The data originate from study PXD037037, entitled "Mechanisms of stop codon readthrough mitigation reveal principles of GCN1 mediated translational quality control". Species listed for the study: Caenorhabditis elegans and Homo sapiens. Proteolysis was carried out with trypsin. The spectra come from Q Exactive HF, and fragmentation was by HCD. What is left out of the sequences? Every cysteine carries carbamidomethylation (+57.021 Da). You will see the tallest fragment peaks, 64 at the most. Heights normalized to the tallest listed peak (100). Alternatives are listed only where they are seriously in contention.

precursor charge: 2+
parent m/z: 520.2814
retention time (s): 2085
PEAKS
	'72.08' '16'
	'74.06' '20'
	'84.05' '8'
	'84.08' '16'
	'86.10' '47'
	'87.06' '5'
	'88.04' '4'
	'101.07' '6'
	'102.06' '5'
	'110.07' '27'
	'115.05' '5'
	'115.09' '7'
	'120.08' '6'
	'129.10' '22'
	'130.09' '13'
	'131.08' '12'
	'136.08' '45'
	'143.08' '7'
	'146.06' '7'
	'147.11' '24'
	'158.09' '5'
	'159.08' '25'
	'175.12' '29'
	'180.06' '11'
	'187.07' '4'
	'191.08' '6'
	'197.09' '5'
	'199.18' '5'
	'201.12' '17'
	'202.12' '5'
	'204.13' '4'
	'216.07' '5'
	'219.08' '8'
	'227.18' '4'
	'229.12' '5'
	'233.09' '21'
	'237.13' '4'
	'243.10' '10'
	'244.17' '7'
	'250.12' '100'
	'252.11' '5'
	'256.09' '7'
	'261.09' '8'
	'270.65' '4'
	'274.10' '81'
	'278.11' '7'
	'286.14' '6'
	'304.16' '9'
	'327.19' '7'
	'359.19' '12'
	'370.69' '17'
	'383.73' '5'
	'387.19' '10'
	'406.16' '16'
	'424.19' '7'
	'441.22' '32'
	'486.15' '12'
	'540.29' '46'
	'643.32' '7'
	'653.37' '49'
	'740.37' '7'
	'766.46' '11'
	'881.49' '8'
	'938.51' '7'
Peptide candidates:
* TGDILVHER, probability 99%
PTMs: none; Molecular formula: C44H74N14O15; Intensity explained: 56%; Backbone bonds with an ion: 8 of 8; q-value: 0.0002; Measured neutral mass: 1038.548 Da; Order not fixed by the main ion series: none
Ion assignments: immonium V 72.08; a1 74.06; immonium E-H2O 84.05; immonium L/I 86.10; immonium D 88.04; immonium E 102.06; immonium H 110.07; a2 131.08; y1-NH3 158.09; b2 159.08; y1 175.12; int. IL-CO 199.18; int. DI-CO 201.12; int. IL 227.18; int. DI 229.12; int. VH 237.13; b3-H2O 256.09; y4^2 270.65; b3 274.10; int. GDI 286.14; y2 304.16; y5^2 327.19; a4 359.19; y6^2 383.73; b4 387.19; y3-NH3 424.19; y3 441.22; y4 540.29; y5 653.37; y6 766.46; y7 881.49; y8 938.51